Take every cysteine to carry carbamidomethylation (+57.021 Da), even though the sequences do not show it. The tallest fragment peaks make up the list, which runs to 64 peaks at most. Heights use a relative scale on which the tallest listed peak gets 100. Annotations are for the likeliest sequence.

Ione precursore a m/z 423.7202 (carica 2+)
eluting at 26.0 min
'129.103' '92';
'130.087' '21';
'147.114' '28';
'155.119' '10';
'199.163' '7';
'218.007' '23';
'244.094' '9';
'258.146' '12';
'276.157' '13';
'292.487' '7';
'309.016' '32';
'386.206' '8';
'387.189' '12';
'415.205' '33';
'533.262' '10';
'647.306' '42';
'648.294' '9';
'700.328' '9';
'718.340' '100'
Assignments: 147.11 -> y1 +K, 276.16 -> y2 +E, 533.26 -> y4 +EQ, 647.31 -> y5 +N, 718.34 -> y6 +A, 700.33 -> b6, 129.10 -> y1-H2O, 130.09 -> y1-NH3, 258.15 -> y2-H2O, 386.21 -> y3-H2O, 387.19 -> y3-NH3, 415.21 -> precursor-NH3 2+, 244.09 -> internal-NE
Interpretation: KANEQEK (very strong)
Modifications: none; Elemental formula: C34H59N11O14; Precursor mass error: +1.8 ppm; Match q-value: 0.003; Organism: Homo sapiens; Neutral mass: 845.426 Da; Order not shown by the fragments: E4-Q5

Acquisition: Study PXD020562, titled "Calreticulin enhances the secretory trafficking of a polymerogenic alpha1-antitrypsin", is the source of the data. Sample origin: Homo sapiens. Experimental condition: strain: Huh7.5; material: hepatoma cells; treatment: transfected with eYFP-ATZ; extract: GFP-Trap pull-down of eYFP-ATZ. Proteolysis: trypsin. The method of fragmentation was HCD.